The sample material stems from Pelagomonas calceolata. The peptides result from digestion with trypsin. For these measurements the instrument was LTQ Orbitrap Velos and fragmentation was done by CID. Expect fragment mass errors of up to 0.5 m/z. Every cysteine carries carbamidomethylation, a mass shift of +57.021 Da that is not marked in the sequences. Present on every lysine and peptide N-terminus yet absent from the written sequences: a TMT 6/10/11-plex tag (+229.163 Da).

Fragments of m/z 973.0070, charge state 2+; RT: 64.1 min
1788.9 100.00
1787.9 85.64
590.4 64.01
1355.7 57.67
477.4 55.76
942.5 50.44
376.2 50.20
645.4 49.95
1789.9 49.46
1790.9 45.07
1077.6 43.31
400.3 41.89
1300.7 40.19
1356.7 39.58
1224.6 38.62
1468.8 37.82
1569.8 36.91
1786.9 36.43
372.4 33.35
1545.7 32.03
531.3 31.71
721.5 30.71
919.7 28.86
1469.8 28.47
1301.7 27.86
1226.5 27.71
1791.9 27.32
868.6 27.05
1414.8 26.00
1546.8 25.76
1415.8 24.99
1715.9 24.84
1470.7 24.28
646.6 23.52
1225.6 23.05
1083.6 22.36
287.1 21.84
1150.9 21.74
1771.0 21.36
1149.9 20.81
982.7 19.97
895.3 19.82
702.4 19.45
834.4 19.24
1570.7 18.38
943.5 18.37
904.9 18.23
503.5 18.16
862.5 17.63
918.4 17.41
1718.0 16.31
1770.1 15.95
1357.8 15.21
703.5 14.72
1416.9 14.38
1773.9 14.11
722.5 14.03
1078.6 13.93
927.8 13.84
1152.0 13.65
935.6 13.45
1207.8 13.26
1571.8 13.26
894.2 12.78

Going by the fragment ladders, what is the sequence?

A precursor at m/z 973.0070 with charge 2+ means a neutral mass of 1943.999 Da.

y ladder from the C-terminus, baseline water + proton = 19.018:
y1 376.2: +357.2 = K(+229.16)
y2 477.4: +101.2 = T
y3 590.4: +113.0 = L/I
y4 721.5: +131.1 = M
y5 868.6: +147.1 = F
y6 982.7: +114.1 = N
y7 1083.6: +100.9 = T
y9 1300.7: +217.1 = tentatively C(+57.02) + G, order unknown
y10 1414.8: +114.1 = N
y11 1545.7: +130.9 = M
Mass difference, last y ion to MH+: 399.3 = tentatively A + V, or G + L/I, after taking off the terminal +229.16, order unknown

The b ladder begins at 1.007 (a proton) and is read from the N-terminus:
b2 400.3: +399.3 = tentatively A + V, or G + L/I, after taking off the terminal +229.16, order unknown
b3 531.3: +131.0 = M
b4 645.4: +114.1 = N
b5 702.4: +57.0 = G
b6 862.5: +160.1 = C(+57.02)
b8 1077.6: +215.1 = tentatively N + T, or Q + S, order unknown
b9 1224.6: +147.0 = F
b10 1355.7: +131.1 = M
b11 1468.8: +113.1 = L/I
b12 1569.8: +101.0 = T
Last b ion to MH+ minus water: 357.2 = K(+229.16)

From these steps alone: [399.3 Da]MNGCTNFMLTK. Leu and Ile weigh the same, so both are written L.

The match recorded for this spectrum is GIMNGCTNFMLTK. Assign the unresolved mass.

(+229.16)-GI weighs 399.268, for the gap of 399.3.
Calculated mass 1944.004 Da; observed 1943.999 Da.

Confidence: high
Fragment matches:
a2	372.4
y1	376.2
b2	400.3
y2	477.4
a3	503.5
b3	531.3
y3	590.4
b4	645.4
b4 isotope	646.6
b5	702.4
y4	721.5
y4 isotope	722.5
a6	834.4
b6	862.5
y5	868.6
y6	982.7
b8	1077.6
b8 isotope	1078.6
y7	1083.6
b9	1224.6
y9	1300.7
y9 isotope	1301.7
b10	1355.7
b10 isotope	1356.7
y10	1414.8
y10 isotope	1415.8
b11	1468.8
b11 isotope	1469.8
y11	1545.7
y11 isotope	1546.8
b12	1569.8
b12 isotope	1570.7